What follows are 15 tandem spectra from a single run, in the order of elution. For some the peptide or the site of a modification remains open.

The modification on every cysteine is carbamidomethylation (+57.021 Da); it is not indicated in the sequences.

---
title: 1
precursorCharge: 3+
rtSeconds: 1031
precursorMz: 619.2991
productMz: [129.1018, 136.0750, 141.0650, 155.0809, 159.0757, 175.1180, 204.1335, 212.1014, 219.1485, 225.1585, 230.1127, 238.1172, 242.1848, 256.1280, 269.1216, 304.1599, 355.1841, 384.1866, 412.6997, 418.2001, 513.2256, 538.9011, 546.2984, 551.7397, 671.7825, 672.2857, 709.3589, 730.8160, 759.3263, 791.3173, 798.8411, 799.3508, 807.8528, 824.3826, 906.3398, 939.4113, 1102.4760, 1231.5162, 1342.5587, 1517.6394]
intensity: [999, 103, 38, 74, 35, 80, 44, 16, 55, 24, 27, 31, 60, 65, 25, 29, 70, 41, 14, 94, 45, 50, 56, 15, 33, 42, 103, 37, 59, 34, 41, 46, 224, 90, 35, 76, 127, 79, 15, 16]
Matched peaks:
- Imm-Y, 136.08
- int(GT-H2O), 141.07
- int(PG), 155.08
- int(GT), 159.08
- y1, 175.12
- int(TQ-H2O), 212.10
- b2-NH3, 225.16
- int(TQ), 230.11
- int(PGT-H2O), 238.12
- b2, 242.18
- int(PGT), 256.13
- y2, 304.16
- y5(2+), 355.18
- int(PGTQ), 384.19
- y6(2+), 412.70
- y3, 418.20
- int(PGTQE), 513.23
- y13(3+), 538.90
- y4, 546.30
- y8(2+), 551.74
- y10-NH3(2+), 671.78
- y10-NH3(2+) 13C, 672.29
- y5, 709.36
- y11(2+), 730.82
- y12(2+), 759.33
- y13-H2O(2+), 798.84
- y13(2+), 807.85
- y6, 824.38
- y7, 939.41
- y8, 1102.48
- y9, 1231.52
- y10-NH3, 1342.56
- y12, 1517.64
Best match: LKPGTQEYDDYKNER
ID confidence: 99%
Elemental formula: C80H122N22O29
Intensity explained: 61%
Protein: Amine oxidase domain-containing protein (PTTT1_LOCUS4330, A0A8J9X0M0)
Species: Phaeodactylum tricornutum
Stretches of unproven order: L1-K2, T5-Q6

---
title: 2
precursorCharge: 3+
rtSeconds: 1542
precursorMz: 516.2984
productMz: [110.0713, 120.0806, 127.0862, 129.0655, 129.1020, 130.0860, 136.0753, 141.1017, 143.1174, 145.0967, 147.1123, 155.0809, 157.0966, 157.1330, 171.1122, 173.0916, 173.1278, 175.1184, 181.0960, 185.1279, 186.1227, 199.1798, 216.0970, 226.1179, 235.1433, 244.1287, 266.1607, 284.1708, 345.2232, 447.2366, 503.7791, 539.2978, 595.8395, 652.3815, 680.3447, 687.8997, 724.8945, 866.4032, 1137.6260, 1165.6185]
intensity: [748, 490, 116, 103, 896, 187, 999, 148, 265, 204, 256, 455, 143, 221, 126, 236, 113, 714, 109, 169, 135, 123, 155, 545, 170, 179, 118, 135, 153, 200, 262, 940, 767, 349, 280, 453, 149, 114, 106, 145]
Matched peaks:
- Imm-H, 110.07
- int(LG-CO), 143.12
- a2, 145.10
- b2-H2O, 155.08
- int(AL-CO), 157.13
- int(LG), 171.11
- b2, 173.09
- y1, 175.12
- int(AL), 185.13
- b3-H2O, 226.12
- b3, 244.13
- y8(2+), 447.24
- y9(2+), 503.78
- y10(2+), 539.30
- y11(2+), 595.84
- y12(2+), 652.38
- y6, 680.34
- y13(2+), 687.90
Best match: ATALLALGRPHAAER
ID confidence: 99%
Elemental formula: C67H115N23O19
Intensity explained: 58%
Protein: Uncharacterized protein (PTTT1_LOCUS416, A0A8J9SWS6)
Species: Phaeodactylum tricornutum
Stretches of unproven order: A1-T2, G8-R9, P10-E14

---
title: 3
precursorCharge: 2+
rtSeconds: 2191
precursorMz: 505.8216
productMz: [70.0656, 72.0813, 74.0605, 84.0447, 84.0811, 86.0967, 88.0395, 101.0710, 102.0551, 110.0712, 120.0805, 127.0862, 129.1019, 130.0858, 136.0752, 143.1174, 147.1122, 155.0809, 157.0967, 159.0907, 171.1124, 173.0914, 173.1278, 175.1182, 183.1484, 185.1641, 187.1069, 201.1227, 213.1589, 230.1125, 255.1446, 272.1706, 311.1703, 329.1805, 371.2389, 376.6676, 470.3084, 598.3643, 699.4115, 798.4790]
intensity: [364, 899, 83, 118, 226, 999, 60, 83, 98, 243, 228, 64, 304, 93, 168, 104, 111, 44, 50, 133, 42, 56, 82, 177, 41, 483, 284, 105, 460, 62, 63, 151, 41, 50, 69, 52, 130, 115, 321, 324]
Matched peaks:
- Imm-P, 70.07
- Imm-V, 72.08
- Imm-T, 74.06
- Imm-Q-NH3, 84.04
- Imm-L/I, 86.10
- Imm-Q, 101.07
- int(VT-CO), 173.13
- y1, 175.12
- a2, 185.16
- int(VT), 201.12
- b2, 213.16
- int(TQ), 230.11
- y2-NH3, 255.14
- y2, 272.17
- int(VTQ-H2O), 311.17
- int(VTQ), 329.18
- y3, 371.24
- y4, 470.31
- y5, 598.36
- y6, 699.41
- y7, 798.48
Best match: VLVTQVVPR
ID confidence: 99%
Elemental formula: C46H83N13O12
Intensity explained: 68%
Protein: Insulysin (PHATRDRAFT_18335, B7FT30)
Species: Phaeodactylum tricornutum
Stretches of unproven order: V1-L2

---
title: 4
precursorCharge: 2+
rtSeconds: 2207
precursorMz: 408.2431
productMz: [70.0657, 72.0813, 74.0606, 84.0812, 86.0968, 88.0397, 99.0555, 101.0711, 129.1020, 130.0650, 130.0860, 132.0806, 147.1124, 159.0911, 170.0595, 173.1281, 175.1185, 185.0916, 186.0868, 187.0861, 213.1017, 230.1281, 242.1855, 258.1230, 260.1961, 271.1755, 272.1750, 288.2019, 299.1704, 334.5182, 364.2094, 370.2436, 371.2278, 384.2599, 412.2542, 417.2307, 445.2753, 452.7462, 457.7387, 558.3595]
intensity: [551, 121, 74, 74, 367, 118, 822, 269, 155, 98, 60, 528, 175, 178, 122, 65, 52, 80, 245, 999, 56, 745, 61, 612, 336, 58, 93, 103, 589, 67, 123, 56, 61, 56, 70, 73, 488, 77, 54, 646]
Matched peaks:
- Imm-K-NH3, 84.08
- Imm-L/I, 86.10
- Imm-Q, 101.07
- y1-H2O, 129.10
- y1-NH3, 130.09
- y1, 147.11
- Imm-W, 159.09
- int(GQ), 186.09
- a2, 230.13
- y2-H2O, 242.19
- b2, 258.12
- y2, 260.20
- int(IGQ), 299.17
- y6-NH3(2+), 364.21
- y3-H2O, 370.24
- y3-NH3, 371.23
- int(IGQL), 412.25
- y4, 445.28
- y5, 558.36
Best match: AWIGQLK
ID confidence: 99%
Elemental formula: C39H62N10O9
Intensity explained: 55%
Protein: Flavodoxin-like domain-containing protein (PTTT1_LOCUS35102, A0A8J9X989)
Species: Phaeodactylum tricornutum
Stretches of unproven order: A1-W2, G4-Q5

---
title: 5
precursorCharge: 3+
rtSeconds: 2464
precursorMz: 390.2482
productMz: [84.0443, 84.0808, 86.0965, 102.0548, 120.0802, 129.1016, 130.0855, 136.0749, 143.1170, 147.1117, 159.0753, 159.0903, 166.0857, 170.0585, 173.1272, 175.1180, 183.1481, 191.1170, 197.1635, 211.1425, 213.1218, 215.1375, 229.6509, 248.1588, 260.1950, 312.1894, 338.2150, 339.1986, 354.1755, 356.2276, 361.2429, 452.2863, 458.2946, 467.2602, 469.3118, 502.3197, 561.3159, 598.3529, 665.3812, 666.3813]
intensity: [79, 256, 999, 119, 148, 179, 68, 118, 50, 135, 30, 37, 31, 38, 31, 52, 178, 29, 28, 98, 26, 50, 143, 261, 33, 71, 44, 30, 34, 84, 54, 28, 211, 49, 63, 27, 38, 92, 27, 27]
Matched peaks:
- Imm-E-H2O, 84.04
- Imm-K-NH3, 84.08
- Imm-L/I, 86.10
- Imm-E, 102.05
- y1-H2O, 129.10
- y1-NH3, 130.09
- y1, 147.11
- int(LP-CO), 183.15
- int(LP), 211.14
- int(IT), 215.14
- y4(2+), 229.65
- y2, 248.16
- int(PIT), 312.19
- b3-H2O, 338.22
- b3-NH3, 339.20
- b3, 356.23
- y3, 361.24
- b4-NH3, 452.29
- y4, 458.29
- b4, 469.31
- b5, 598.35
Best match: KNLIELPITK
ID confidence: 99%
Elemental formula: C54H97N13O15
Intensity explained: 79%
Protein: Small ribosomal subunit protein uS5c (rps5, A0T0J5)
Species: Phaeodactylum tricornutum
Stretches of unproven order: K1-L3

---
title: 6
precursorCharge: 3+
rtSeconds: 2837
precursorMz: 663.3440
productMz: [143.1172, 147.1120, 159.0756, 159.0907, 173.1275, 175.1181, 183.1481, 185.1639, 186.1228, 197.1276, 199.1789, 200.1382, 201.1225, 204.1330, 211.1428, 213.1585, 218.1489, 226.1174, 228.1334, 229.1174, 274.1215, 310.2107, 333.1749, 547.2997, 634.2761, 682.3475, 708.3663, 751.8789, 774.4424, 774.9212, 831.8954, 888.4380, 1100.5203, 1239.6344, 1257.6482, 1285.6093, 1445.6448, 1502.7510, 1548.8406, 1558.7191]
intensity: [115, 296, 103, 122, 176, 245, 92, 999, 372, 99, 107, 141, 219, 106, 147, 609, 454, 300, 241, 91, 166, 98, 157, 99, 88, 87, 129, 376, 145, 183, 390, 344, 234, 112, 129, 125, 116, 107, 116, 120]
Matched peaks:
- y1, 147.11
- int(SA), 159.08
- Imm-W, 159.09
- int(PI-CO), 183.15
- a2, 185.16
- y2-H2O, 200.14
- y2-NH3, 201.12
- int(PI), 211.14
- b2, 213.16
- y2, 218.15
- int(AGV), 228.13
- int(LC), 274.12
- y3, 333.17
- y5, 634.28
- y13(2+), 708.37
- y14(2+), 751.88
- y15(2+), 831.90
- y16(2+), 888.44
- y11-H2O, 1239.63
- y11, 1257.65
- y14, 1502.75
Best match: VILCSSAGVTRPIWDDAK
ID confidence: 90%
Elemental formula: C87H142N24O27S
Intensity explained: 65%
Protein: NAD(P)-binding domain-containing protein (PTTT1_LOCUS2834, A0A8J9WZL5)
Species: Phaeodactylum tricornutum
Stretches of unproven order: V1-I2, S6-A7, G8-I13, W14-D15

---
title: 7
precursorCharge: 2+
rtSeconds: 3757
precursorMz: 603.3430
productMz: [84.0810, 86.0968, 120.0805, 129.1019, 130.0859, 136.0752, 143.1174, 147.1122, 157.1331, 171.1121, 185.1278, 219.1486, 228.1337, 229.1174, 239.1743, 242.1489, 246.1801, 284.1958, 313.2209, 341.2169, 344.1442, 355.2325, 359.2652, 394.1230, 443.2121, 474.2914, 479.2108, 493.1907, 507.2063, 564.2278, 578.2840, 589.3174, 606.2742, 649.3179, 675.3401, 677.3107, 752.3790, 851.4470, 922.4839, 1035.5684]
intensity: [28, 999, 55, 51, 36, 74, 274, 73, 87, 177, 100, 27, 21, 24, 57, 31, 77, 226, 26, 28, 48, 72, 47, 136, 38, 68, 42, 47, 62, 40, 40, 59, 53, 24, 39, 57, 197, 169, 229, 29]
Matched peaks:
- Imm-K-NH3, 84.08
- Imm-L/I, 86.10
- y1-H2O, 129.10
- y1-NH3, 130.09
- Imm-Y, 136.08
- a2, 143.12
- y1, 147.11
- int(IA-CO), 157.13
- b2, 171.11
- int(IA), 185.13
- int(DL), 229.12
- y2, 246.18
- b3, 284.20
- int(DDL), 344.14
- b4, 355.23
- y3, 359.27
- int(YDD), 394.12
- int(DDLV), 443.21
- y4, 474.29
- int(VYDD), 493.19
- int(YDDL), 507.21
- y5, 589.32
- y6, 752.38
- y7, 851.45
- y8, 922.48
- y9, 1035.57
Best match: GLIAVYDDLVK
ID confidence: 99%
Elemental formula: C56H92N12O17
Intensity explained: 86%
Protein: Uncharacterized protein (PTTT1_LOCUS6283, A0A8J9X0Y9)
Species: Phaeodactylum tricornutum
Stretches of unproven order: G1-L2

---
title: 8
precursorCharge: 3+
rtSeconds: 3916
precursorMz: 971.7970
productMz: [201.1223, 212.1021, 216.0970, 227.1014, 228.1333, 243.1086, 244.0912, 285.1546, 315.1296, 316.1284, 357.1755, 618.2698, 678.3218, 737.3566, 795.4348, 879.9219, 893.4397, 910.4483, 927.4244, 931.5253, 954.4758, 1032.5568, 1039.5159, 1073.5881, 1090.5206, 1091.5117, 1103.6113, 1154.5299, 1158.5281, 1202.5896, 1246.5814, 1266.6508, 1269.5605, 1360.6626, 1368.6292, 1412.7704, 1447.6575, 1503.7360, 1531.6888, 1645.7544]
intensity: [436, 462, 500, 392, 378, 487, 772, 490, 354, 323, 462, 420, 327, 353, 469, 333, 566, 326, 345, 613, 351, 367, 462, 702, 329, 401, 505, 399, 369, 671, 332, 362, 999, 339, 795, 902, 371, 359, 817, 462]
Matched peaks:
- b3, 285.15
- int(NEA), 315.13
- int(LNE), 357.18
- y6, 795.43
- y7-NH3, 893.44
- y7, 910.45
- y8, 1039.52
- y9, 1154.53
- y10, 1269.56
- y11, 1368.63
- y12, 1531.69
Best match: GNLSQVNEALNELYVDDEDYESLRK
ID confidence: 90%
Elemental formula: C124H193N33O48
Intensity explained: 32%
Protein: Clathrin heavy chain (CHC, B7G4Y3)
Species: Phaeodactylum tricornutum
Stretches of unproven order: G1-L3, S4-L13, Y20-K25

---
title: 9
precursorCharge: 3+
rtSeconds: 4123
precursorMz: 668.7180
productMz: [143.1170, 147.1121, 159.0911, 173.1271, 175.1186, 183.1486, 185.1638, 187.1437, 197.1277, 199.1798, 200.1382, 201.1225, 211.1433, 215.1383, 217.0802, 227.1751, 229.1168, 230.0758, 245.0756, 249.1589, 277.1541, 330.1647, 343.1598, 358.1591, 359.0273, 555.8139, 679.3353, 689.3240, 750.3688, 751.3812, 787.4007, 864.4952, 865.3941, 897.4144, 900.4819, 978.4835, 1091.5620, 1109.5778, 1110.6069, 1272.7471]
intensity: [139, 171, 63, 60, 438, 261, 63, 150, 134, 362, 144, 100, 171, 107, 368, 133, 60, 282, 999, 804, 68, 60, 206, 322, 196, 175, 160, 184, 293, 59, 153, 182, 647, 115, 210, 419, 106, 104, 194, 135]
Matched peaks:
- y1, 147.11
- a2, 249.16
- b2, 277.15
- y15(2+), 864.50
- y11, 1272.75
Best match: YIDNLLDTIQKDLLAKK
ID confidence: 60%

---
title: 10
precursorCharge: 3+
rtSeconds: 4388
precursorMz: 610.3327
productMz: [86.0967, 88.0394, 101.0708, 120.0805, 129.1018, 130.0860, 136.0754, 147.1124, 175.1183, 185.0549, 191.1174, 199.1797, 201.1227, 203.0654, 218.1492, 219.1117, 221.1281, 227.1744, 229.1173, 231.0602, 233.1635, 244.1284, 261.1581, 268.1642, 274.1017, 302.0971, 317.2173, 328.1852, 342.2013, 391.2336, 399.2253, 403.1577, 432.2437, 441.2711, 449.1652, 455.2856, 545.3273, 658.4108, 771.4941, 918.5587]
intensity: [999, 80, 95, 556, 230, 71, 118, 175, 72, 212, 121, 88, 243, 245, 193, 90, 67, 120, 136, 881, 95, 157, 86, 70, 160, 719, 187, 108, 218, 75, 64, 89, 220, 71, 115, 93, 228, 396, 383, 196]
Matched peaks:
- Imm-L/I, 86.10
- a1, 88.04
- Imm-Q, 101.07
- Imm-F, 120.08
- y1-H2O, 129.10
- y1-NH3, 130.09
- y1, 147.11
- a2, 201.12
- b2, 229.12
- b3, 342.20
- y3, 391.23
Best match: DLIATLAQGQALNEPFK
ID confidence: 90%
Elemental formula: C82H133N21O26
Intensity explained: 34%
Protein: Amine oxidase domain-containing protein (PTTT1_LOCUS54454, A0A8J9SYE4)
Species: Phaeodactylum tricornutum
Stretches of unproven order: D1-L2, A4-E14, P15-F16

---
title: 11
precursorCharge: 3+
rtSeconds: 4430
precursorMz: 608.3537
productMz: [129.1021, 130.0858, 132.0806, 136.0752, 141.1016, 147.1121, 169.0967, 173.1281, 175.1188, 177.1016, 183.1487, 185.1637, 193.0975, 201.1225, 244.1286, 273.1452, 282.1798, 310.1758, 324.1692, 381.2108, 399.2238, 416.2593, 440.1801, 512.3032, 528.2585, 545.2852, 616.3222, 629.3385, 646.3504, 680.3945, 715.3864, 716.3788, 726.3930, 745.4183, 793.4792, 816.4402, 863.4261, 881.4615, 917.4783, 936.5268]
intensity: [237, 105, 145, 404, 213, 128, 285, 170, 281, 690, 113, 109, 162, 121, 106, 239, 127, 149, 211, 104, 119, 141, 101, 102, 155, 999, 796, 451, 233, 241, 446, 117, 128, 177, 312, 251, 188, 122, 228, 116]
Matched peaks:
- a2, 141.10
- b2, 169.10
- int(TV-CO), 173.13
- y1, 175.12
- int(TV), 201.12
- y4(2+), 273.15
- b3, 282.18
- int(PTTV), 399.22
- int(PTTVL), 512.30
- y4-NH3, 528.26
- y4, 545.29
- y5, 616.32
- b7, 680.39
- y6, 715.39
- b8, 793.48
- y7, 816.44
- y8, 917.48
Best match: APLPTTVLLTTVAPCLR
ID confidence: 99%
Elemental formula: C82H143N21O23S
Intensity explained: 53%
Protein: PWI domain-containing protein (PTTT1_LOCUS30968, A0A8J9T8Q7)
Species: Phaeodactylum tricornutum
Stretches of unproven order: A1-P2, P4-V7, P14-L16

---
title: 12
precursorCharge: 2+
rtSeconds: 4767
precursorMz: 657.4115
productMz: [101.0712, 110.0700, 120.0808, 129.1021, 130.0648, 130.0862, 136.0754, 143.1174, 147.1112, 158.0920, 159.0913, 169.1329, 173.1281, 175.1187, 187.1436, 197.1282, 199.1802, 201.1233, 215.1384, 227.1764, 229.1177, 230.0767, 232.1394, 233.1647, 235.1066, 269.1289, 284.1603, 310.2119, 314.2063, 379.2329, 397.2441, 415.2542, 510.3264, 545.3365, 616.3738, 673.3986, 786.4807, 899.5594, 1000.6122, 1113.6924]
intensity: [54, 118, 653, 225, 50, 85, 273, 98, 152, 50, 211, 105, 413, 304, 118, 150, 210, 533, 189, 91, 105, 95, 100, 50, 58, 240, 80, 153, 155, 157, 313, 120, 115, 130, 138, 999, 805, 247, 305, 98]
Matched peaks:
- y1-NH3, 158.09
- a2, 173.13
- y1, 175.12
- int(LT-CO), 187.14
- int(LT-H2O), 197.13
- int(LL-CO), 199.18
- b2, 201.12
- int(LT), 215.14
- int(LL), 227.18
- y2, 232.14
- b3, 314.21
- b4-H2O, 397.24
- b4, 415.25
- b5-H2O, 510.33
- y5, 545.34
- y6, 616.37
- y7, 673.40
- y8, 786.48
- y9, 899.56
- y10, 1000.61
- y11, 1113.69
Best match: SLLTLLGATVIGR
ID confidence: 99%
Elemental formula: C59H108N16O17
Intensity explained: 65%
Protein: Major facilitator superfamily (MFS) profile domain-containing protein (PHATRDRAFT_48386, B7G6Y5)
Species: Phaeodactylum tricornutum
Stretches of unproven order: S1-L2, T9-I11

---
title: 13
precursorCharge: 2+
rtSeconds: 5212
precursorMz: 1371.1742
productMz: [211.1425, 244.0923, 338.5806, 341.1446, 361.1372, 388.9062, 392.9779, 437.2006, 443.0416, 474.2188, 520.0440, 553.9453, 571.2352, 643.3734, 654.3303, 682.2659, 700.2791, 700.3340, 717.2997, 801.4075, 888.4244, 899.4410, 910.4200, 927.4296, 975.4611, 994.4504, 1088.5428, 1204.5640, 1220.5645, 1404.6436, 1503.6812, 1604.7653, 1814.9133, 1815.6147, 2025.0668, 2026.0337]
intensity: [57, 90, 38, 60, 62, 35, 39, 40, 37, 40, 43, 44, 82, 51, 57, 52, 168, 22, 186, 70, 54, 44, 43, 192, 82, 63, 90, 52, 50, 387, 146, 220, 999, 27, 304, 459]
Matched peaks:
- int(PI), 211.14
- int(NE), 244.09
- int(NEP), 341.14
- b4, 361.14
- b5, 474.22
- b6-NH3, 571.24
- y5, 654.33
- b7-NH3, 700.28
- b7, 717.30
- y6, 801.41
- y7, 888.42
- y16-NH3(2+), 899.44
- b9-NH3, 910.42
- b9, 927.43
- y8, 975.46
- y9, 1088.54
- y12, 1404.64
- y14, 1604.77
- y16, 1814.91
- y18, 2025.07
Best match: TGSDLNEPIPLTVSNDLSSFGFFQR
ID confidence: 90%
Elemental formula: C122H185N31O41
Intensity explained: 73%
Protein: Uncharacterized protein (SybF, B7G495)
Species: Phaeodactylum tricornutum
Stretches of unproven order: T1-D4, N6-E7, P8-I9, P10-L11, T12-V13, S14-D16, G21-R25

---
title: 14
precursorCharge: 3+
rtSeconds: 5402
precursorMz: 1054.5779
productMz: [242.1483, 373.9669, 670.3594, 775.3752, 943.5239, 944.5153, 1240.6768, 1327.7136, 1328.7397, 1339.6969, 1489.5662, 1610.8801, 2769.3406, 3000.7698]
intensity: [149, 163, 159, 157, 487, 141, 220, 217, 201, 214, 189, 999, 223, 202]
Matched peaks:
- int(LAG), 242.15
- y9, 943.52
- y12, 1240.68
- y13, 1327.71
- b14, 1339.70
- y16, 1610.88
Best match: SPSSVGWQVVALAGIVPSVSPSLPTGTAILDR
ID confidence: 60%

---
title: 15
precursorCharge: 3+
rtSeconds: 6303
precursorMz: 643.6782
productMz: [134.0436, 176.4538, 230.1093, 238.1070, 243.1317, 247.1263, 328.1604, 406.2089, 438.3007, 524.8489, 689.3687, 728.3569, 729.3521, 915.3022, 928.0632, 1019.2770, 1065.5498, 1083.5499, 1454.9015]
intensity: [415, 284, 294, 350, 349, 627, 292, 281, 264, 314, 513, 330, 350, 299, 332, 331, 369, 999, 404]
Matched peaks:
- y1, 134.04
- y2, 247.13
- b7, 728.36
- b10-H2O, 1065.55
- b10, 1083.55
Best match: QAAVTQELLEIISGASALD
ID confidence: 60%

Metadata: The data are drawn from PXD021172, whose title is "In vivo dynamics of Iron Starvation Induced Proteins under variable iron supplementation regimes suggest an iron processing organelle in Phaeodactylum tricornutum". This one is from Phaeodactylum tricornutum. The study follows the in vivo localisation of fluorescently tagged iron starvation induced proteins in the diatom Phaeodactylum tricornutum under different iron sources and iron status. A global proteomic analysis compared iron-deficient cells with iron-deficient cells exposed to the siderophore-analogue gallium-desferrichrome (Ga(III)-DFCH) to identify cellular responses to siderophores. Digestion was done with trypsin. The mass spectrometer was Q Exactive Plus.